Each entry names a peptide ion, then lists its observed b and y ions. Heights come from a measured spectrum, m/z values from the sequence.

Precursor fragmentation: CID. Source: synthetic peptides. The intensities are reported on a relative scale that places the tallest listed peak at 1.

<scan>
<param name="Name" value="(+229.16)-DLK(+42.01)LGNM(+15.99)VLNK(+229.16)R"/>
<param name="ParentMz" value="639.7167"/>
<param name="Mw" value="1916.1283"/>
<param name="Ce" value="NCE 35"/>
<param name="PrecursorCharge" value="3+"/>
<peak_mz>266.692 314.697 323.714 345.197 380.256 399.750 429.790 456.771 458.281 503.307 530.289 532.377 560.329 579.823 588.840 628.387 645.382 646.420 693.387 730.434 741.471 759.504 786.977 798.492 858.572 872.016 912.535 1059.571 1158.639 1176.672 1271.723 1385.766</peak_mz>
<y>0.03 0.16 0.02 0.52 0.05 0.07 0.31 0.02 0.23 0.17 1.00 0.03 0.07 0.06 0.33 0.80 0.02 0.09 0.02 0.36 0.48 0.14 0.97 0.20 0.10 0.56 0.14 0.08 0.02 0.02 0.01 0.01</y>
<ion>"y2(2+)" "b3(2+)" "y3(2+)" "b1" "y4(2+)" "b5(2+)" "y5(2+)" "b6(2+)" "b2" "y6(2+)" "b7(2+)" "y2" "y7(2+)" "b8(2+)" "y8(2+)" "b3" "y9(2+)" "y3" "b10(2+)" "y10(2+)" "b4" "y4" "y11(2+)" "b5" "y5" "b11(2+)" "b6" "b7" "b8" "y8" "b9" "b10"</ion>
</scan>

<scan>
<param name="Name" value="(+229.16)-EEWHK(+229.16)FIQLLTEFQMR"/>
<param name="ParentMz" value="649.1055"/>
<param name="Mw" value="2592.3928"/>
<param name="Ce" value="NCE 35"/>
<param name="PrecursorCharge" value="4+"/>
<peak_mz>306.159 390.222 406.192 434.218 439.245 462.734 476.940 488.255 519.276 519.626 557.320 581.286 583.305 584.829 595.015 628.698 639.847 640.696 658.364 671.712 674.335 702.722 710.329 714.906 720.735 763.421 778.935 807.101 811.394 835.477 892.010 924.461 942.543 1007.064 1037.545 1165.603</peak_mz>
<y>0.01 0.12 0.06 0.02 0.21 0.01 0.30 0.08 0.02 0.88 1.00 0.14 0.02 0.06 0.50 0.08 0.03 0.04 0.04 0.07 0.02 0.08 0.11 0.09 0.01 0.04 0.11 0.04 0.34 0.06 0.09 0.11 0.01 0.01 0.05 0.05</y>
<ion>"y2" "b5(3+)" "y6(2+)" "y3" "b6(3+)" "y7(2+)" "b7(3+)" "b2" "y8(2+)" "b8(3+)" "b9(3+)" "y4" "y9(2+)" "b5(2+)" "b10(3+)" "b11(3+)" "y10(2+)" "y13(3+)" "b6(2+)" "b12(3+)" "b3" "y14(3+)" "y5" "b7(2+)" "b13(3+)" "b14(3+)" "b8(2+)" "b15(3+)" "b4" "b9(2+)" "y12(2+)" "y7" "b11(2+)" "b12(2+)" "y8" "y9"</ion>
</scan>

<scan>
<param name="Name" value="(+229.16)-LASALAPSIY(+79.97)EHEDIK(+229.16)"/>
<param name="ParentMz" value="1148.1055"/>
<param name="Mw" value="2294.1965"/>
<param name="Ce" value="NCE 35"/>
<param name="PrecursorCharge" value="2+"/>
<peak_mz>343.254 376.276 414.291 489.360 501.323 572.361 604.387 678.326 685.445 733.429 756.482 770.368 805.887 846.416 853.534 862.429 870.488 903.929 940.567 941.464 960.471 976.982 999.531 1053.651 1242.561 1296.680 1355.645 1425.723 1442.677 1539.729 1562.782 1610.766 1691.824 1723.851 1794.888 1806.851 1881.920 1919.935 1952.957</peak_mz>
<y>0.04 0.16 0.08 0.27 0.17 0.30 0.04 0.01 0.59 0.07 1.00 0.05 0.04 0.02 0.03 0.03 0.14 0.02 0.05 0.04 0.07 0.07 0.06 0.05 0.07 0.02 0.03 0.07 0.36 0.66 0.02 0.15 0.04 0.05 0.03 0.11 0.01 0.13 0.02</y>
<ion>"b1" "y1" "b2" "y2" "b3" "b4" "y3" "y8(2+)" "b5" "y4" "b6" "y10(2+)" "y11(2+)" "b13(2+)" "b7" "y12(2+)" "y5" "b14(2+)" "b8" "y14(2+)" "b15(2+)" "y15(2+)" "y6" "b9" "y7" "b10" "y8" "b11" "y9" "y10" "b12" "y11" "b13" "y12" "y13" "b14" "y14" "b15" "y15"</ion>
</scan>

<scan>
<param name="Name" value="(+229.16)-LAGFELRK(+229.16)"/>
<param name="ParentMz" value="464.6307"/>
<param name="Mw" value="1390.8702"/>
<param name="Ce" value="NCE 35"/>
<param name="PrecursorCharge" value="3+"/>
<peak_mz>323.234 343.254 376.276 414.291 471.313 489.800 508.808 525.319 618.381 747.424</peak_mz>
<y>1.00 0.02 0.10 0.02 0.04 0.02 0.04 0.06 0.38 0.35</y>
<ion>"y3(2+)" "b1" "y1" "b2" "b3" "y6(2+)" "b7(2+)" "y7(2+)" "b4" "b5"</ion>
</scan>

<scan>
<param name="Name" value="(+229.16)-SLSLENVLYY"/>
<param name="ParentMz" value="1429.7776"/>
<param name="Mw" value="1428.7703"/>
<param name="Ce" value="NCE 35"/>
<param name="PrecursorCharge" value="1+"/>
<peak_mz>430.286 517.318 630.402 759.445 873.488 972.556 1085.640 1248.704</peak_mz>
<y>0.02 0.06 0.07 0.24 0.51 0.91 1.00 0.81</y>
<ion>"b2" "b3" "b4" "b5" "b6" "b7" "b8" "b9"</ion>
</scan>

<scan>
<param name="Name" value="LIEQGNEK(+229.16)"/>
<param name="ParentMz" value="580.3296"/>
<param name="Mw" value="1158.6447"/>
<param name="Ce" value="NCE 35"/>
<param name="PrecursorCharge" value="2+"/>
<peak_mz>227.175 338.695 356.218 376.276 402.724 467.246 484.277 505.318 523.788 541.298 619.361 655.341 676.383 784.384 804.441 933.484</peak_mz>
<y>0.17 0.02 0.14 0.72 0.22 1.00 0.18 0.28 0.10 0.17 0.17 0.06 0.46 0.13 0.30 0.22</y>
<ion>"b2" "y4(2+)" "b3" "y1" "y5(2+)" "y6(2+)" "b4" "y2" "y7(2+)" "b5" "y3" "b6" "y4" "b7" "y5" "y6"</ion>
</scan>

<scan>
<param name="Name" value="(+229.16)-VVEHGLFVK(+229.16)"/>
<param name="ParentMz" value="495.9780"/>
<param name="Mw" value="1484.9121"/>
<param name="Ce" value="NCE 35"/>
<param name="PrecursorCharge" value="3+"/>
<peak_mz>311.710 347.708 376.219 376.276 428.307 432.761 465.292 475.344 506.295 555.829 557.350 622.413 694.409 735.497 751.430 792.518</peak_mz>
<y>0.01 0.27 0.04 1.00 0.01 0.57 0.02 0.29 0.18 0.06 0.12 0.41 0.05 0.06 0.02 0.08</y>
<ion>"y3(2+)" "b4(2+)" "b5(2+)" "y1" "b2" "b6(2+)" "y6(2+)" "y2" "b7(2+)" "b8(2+)" "b3" "y3" "b4" "y4" "b5" "y5"</ion>
</scan>

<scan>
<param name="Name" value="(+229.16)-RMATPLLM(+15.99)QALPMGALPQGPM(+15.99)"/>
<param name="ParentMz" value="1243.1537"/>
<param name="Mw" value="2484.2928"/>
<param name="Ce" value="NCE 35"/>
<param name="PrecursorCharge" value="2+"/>
<peak_mz>545.239 658.323 689.397 736.420 899.533 914.496 971.038 1012.617 1014.475 1083.594 1112.104 1127.559 1159.653 1160.631 1287.711 1358.749 1471.833 1473.690 1699.926 1827.984 1941.068</peak_mz>
<y>0.74 0.09 0.13 0.04 0.09 0.17 0.30 0.13 0.65 0.30 0.39 0.13 0.09 0.09 0.04 0.13 1.00 0.04 0.09 0.13 0.74</y>
<ion>"y5" "y6" "b4" "b11(2+)" "b6" "b15(2+)" "b16(2+)" "b7" "y10" "b18(2+)" "b19(2+)" "y11" "b8" "b20(2+)" "b9" "b10" "b11" "y14" "b13" "b15" "b16"</ion>
</scan>